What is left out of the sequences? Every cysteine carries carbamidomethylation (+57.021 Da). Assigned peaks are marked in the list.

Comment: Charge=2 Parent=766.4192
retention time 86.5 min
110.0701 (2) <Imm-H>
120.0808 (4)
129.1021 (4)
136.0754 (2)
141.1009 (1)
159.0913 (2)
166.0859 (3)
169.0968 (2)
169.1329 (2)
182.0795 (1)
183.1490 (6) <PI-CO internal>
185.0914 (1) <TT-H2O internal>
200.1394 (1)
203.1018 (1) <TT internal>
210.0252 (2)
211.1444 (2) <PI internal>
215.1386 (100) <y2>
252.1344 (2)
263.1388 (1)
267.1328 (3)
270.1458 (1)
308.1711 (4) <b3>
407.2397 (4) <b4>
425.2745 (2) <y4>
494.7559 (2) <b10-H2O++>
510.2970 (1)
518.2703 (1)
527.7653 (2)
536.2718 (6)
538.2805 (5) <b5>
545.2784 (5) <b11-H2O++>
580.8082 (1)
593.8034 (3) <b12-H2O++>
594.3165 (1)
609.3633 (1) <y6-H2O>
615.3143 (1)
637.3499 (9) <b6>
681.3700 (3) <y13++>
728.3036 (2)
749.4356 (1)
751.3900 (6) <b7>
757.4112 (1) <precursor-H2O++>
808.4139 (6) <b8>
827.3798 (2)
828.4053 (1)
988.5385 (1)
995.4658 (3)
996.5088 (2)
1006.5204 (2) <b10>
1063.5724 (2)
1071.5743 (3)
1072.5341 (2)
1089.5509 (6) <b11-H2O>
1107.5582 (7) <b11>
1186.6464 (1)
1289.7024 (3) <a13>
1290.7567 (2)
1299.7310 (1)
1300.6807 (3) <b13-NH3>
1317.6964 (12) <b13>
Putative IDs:
1) LGHVMVNGPTTPIPV, probability 99%
PTMs: none; Elemental formula: C69H114N18O19S; Error: +0.7 ppm; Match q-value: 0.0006; Observed mass: 1530.824 Da; Cleavage: one end was not made by the enzyme; Order not fixed by the main ion series: L1-G2, P9-T10, P12-I13, P14-V15

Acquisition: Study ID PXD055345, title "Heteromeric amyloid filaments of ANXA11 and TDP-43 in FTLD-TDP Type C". This one is from Homo sapiens. Experimental condition: material: prefrontal cortex, sarkosyl-insoluble filament extract; clinical group: FTLD-TDP type C; extract: sarkosyl-insoluble, chymotrypsin digest; fraction: 2. The peptides result from digestion with chymotrypsin. Tandem mass spectra were obtained on Q Exactive Plus by means of HCD fragmentation.